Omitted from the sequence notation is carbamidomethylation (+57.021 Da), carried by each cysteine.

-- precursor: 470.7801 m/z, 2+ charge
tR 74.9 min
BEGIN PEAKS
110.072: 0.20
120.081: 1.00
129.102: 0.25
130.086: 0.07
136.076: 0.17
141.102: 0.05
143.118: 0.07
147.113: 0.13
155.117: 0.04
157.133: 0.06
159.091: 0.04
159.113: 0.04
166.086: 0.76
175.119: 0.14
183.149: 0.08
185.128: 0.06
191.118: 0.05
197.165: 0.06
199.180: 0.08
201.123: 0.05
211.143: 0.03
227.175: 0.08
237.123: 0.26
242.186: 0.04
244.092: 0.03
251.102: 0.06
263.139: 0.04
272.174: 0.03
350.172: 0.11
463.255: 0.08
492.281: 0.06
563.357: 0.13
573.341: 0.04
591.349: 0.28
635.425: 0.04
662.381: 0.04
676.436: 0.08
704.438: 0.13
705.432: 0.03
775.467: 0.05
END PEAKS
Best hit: KLSYVIAF
Certainty: confident
Could also be: none
Modified residues: none
Monoisotopic mass: 939.5430 Da
Error: +2.9 ppm
Explained intensity: 68%
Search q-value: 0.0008
From protein: Peptide-N(4)-(N-acetyl-beta-glucosaminyl)asparagine amidase (NGLY1, Q96IV0)
Location: 372-379
Precursor neutral mass: 939.546 Da
Termini: one end was not made by the enzyme
Order not shown by the fragments: K1-L2, S3-Y4
Assignments:
- 166.086: y(1)
- 237.123: y(2)
- 242.186: b(2)
- 492.281: b(4)
- 591.349: b(5)
- 704.438: b(6)
- 775.467: b(7)
- 573.341: b(5)-H2O
- 563.357: a(5)
- 676.436: a(6)
- 157.133: int(IA-CO)
- 185.128: int(IA)
- 201.123: int(LS)
- 251.102: int(SY)
- 263.139: int(YV)
- 350.172: int(SYV)
- 463.255: int(LSYV)
- 120.081: imm(F)
- 136.076: imm(Y)

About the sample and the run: Species sampled: Homo sapiens. Experimental condition: strain: VCaP; material: prostate cancer cell line. Cleaved with trypsin. Fragment spectra were generated by HCD and measured on Q Exactive Plus.